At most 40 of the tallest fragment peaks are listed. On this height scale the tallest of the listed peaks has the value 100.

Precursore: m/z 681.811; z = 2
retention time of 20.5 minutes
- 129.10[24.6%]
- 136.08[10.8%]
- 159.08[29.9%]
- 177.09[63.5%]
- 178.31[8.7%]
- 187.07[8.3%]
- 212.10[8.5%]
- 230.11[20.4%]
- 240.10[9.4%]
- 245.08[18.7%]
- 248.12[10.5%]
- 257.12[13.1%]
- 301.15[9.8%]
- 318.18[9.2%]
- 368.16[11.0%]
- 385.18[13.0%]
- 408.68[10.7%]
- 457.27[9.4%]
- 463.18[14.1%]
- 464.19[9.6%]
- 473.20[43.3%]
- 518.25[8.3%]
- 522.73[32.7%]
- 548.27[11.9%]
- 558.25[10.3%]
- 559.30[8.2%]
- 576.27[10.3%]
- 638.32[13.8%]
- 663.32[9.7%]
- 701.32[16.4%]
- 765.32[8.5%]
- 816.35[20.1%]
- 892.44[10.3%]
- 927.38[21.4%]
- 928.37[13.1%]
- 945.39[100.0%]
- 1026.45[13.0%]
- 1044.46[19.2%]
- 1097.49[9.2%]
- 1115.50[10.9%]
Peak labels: y2 +SA at 177.09 | y3 +A at 248.12 | b3 +QGA at 257.12 | b4 +Q at 385.18 | b7 +STQ at 701.32 | b8 +D at 816.35 | b9 +E at 945.39 | b10 +V at 1044.46 | b11 +A at 1115.50 | y2-H2O at 159.08 | y3-H2O at 230.11 | y4-H2O at 301.15 | b3-NH3 at 240.10 | b4-NH3 at 368.16 | b9-H2O at 927.38 | b9-NH3 at 928.37 | b10-H2O at 1026.45 | b11-H2O at 1097.49 | int DE at 245.08
Peptide matches:
#1 QGAQSTQDEVAASA (0.99)
Modifications: none
Molecular formula: C53H87N17O25
Backbone bonds with an ion: 8 of 13
Neutral mass: 1361.607 Da
Cleavage: one end was not made by the enzyme
Order taken from the database: Q1-A3, S5-Q7, S13-A14

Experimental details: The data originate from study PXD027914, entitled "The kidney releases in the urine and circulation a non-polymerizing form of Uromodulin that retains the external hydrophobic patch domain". Taxon: Homo sapiens. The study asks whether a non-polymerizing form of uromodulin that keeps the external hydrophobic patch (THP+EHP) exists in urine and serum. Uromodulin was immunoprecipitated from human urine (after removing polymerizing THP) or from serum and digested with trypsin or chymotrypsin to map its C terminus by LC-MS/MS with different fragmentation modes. Sample details: method: Orbitrap Fusion Lumos, chymotrypsin digest, EThcD. Digestion protease: chymotrypsin. Dissociation method: HCD.